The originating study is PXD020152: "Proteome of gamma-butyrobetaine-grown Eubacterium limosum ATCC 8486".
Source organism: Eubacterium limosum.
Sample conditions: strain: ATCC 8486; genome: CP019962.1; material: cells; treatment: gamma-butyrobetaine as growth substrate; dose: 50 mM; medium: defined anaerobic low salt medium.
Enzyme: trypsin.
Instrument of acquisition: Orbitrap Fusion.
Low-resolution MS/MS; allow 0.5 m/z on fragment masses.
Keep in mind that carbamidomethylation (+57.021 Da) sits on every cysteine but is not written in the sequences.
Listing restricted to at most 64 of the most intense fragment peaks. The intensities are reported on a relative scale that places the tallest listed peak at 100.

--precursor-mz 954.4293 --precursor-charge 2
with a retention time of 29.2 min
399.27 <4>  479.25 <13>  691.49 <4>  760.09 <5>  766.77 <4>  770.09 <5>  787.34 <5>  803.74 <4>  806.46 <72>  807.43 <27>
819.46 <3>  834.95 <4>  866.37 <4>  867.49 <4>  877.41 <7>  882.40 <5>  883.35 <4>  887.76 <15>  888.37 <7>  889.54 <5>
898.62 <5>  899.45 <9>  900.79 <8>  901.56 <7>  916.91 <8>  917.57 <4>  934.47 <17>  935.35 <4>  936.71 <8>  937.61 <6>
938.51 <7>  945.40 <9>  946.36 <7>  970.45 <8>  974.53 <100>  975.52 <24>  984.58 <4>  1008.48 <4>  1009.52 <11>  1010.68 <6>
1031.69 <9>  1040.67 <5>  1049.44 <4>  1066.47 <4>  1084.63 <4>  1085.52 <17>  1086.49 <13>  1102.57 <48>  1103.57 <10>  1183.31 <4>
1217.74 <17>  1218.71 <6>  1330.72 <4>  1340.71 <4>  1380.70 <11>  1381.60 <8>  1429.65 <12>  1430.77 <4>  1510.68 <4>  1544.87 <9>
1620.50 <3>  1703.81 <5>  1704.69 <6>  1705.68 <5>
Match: LGLDEYDQPAPMVDCGK (confidence 0.99)
Modifications: only the fixed ones
Error: -0.0 ppm
Explained intensity: 63%
Protein: NADH dehydrogenase (B2M23_06195, A0AAC9W1Z3)
Residues: 360-376
Assigned peaks: 399.27: b4, 479.25: y4, 691.49: b6, 806.46: y7 or b7, 877.41: y8, 917.57: b8-NH3, 934.47: b8, 935.35: b8 M+1, 945.40: precursor-H2O(2+), 974.53: y9, 975.52: y9 M+1, 1031.69: b9, 1085.52: b10-NH3 or y10-NH3, 1102.57: y10, 1103.57: y10 M+1, 1217.74: y11, 1218.71: y11 M+1, 1330.72: b12, 1380.70: y12, 1381.60: y12 M+1, 1429.65: b13, 1430.77: b13 M+1, 1544.87: b14, 1704.69: b15, 1705.68: b15 M+1